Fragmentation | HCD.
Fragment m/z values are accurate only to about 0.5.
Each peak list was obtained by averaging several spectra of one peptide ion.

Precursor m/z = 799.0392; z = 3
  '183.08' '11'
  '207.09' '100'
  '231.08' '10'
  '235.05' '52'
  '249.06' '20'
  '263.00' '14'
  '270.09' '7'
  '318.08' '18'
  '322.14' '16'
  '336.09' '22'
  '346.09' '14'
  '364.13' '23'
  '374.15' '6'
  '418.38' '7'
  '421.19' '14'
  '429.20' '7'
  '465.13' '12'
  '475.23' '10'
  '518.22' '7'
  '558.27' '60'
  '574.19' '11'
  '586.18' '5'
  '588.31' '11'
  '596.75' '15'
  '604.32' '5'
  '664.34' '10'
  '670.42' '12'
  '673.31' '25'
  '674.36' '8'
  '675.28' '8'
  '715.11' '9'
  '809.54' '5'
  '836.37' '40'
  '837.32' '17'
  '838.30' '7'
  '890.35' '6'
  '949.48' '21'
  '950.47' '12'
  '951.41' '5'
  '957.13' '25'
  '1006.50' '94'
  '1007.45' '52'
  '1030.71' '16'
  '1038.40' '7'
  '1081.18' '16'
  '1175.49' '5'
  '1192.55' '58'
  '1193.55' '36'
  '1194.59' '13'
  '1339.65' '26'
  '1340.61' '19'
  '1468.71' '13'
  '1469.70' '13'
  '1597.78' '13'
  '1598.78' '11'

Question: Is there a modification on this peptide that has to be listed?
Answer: The answer is no.

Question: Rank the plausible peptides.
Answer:
#1 AYTFDTVEEFWGLYDHVFR, 99%

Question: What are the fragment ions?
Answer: 207.09 = a2; 235.05 = b2; 318.08 = b3-H2O; 322.14 = y2; 336.09 = b3; 421.19 = y3; 465.13 = b4-H2O; 475.23 = y7++; 558.27 = y4; 596.75 = y9++; 670.42 = y10++; 673.31 = y5; 674.36 = y5 13C; 836.37 = y6; 837.32 = y6 13C; 890.35 = y14-H2O++; 949.48 = y7; 950.47 = y7 13C; 957.13 = y15++; 1006.50 = y8; 1007.45 = y8 13C; 1030.71 = y16++; 1038.40 = b9-H2O; 1081.18 = y17++; 1192.55 = y9; 1193.55 = y9 13C; 1339.65 = y10; 1340.61 = y10 13C; 1468.71 = y11; 1469.70 = y11 13C; 1597.78 = y12; 1598.78 = y12 13C

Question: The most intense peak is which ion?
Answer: The identity of the m/z 207.09 peak is a2: the first 2 residues (AY), charge 1+, minus CO.